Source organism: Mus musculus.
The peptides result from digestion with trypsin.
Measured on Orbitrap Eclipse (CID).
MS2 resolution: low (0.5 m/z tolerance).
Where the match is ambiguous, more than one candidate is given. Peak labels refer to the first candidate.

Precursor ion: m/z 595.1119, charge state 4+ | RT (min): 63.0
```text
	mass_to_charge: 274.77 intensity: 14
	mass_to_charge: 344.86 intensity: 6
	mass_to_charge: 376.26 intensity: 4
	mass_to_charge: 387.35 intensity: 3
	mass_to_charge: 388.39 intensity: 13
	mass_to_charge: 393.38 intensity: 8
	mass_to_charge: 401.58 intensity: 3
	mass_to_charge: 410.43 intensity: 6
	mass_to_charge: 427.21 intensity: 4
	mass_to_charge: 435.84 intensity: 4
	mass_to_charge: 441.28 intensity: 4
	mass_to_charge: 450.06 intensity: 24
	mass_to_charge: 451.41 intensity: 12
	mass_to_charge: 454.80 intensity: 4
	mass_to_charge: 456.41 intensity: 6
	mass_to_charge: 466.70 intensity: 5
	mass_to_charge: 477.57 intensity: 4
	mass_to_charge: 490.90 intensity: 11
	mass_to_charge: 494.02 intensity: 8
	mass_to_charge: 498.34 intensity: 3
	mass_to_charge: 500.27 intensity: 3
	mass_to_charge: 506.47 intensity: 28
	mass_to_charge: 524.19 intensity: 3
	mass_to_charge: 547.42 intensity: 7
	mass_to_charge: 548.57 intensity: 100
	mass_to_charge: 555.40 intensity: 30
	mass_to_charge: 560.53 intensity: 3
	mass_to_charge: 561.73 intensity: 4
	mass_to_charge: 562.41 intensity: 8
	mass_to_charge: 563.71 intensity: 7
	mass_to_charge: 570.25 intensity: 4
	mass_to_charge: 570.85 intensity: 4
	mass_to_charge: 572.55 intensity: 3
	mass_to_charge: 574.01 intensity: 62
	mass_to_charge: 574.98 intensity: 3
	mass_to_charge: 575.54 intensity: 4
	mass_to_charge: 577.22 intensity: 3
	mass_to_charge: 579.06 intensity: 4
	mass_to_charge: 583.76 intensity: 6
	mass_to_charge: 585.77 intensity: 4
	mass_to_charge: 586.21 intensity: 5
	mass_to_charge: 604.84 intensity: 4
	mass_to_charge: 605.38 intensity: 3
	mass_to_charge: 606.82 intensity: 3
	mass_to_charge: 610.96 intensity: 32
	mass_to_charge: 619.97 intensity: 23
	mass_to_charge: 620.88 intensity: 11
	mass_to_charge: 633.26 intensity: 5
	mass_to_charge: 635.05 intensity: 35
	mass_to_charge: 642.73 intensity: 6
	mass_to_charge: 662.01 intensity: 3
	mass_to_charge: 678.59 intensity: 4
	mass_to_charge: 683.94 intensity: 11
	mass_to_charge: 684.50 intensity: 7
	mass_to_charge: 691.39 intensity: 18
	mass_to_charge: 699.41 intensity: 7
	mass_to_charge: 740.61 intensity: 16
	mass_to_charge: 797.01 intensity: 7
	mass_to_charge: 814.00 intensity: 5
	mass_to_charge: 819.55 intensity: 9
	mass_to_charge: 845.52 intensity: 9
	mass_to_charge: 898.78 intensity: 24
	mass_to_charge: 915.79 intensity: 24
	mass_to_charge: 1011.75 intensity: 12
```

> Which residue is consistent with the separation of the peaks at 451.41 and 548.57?
The peaks are 97.16 apart, matching proline (P) with residue mass 97.05.

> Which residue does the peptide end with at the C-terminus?
Lysine [K].

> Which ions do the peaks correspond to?
y1 +K[TMTpro] 451.41; y2 +P 548.57; y2^2 274.77; y3^2 +K[TMTpro] 490.90; y4^2 +E 555.40; y5^2 +E 619.97; y6^2 +Q 683.94; y7^2 +I 740.61; y9^2 +PI 845.52; b1 +[TMTpro]-A 376.26; b2 +T 477.57; b5^2 +NPP 393.38; b6 +I 898.78; b6^2 450.06; b7 +I 1011.75; b7^2 506.47; b9^2 +QE 635.05; b11^2 +EK[TMTpro] 915.79

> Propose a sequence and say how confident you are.
[TMTpro]-ATNPPIIQEEK[TMTpro]PK[TMTpro]
Probability: 99%
Other contenders: none found

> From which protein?
Protein disulfide-isomerase A3 (Pdia3, P27773), residues 484 to 496.

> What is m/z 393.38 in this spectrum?
That's b5^2 at m/z 393.38, in other words the first 5 residues (ATNPP), charge 2+.

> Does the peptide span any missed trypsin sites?
No.

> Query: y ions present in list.
y1, y2, y3, y4, y5, y6, y7 and y9.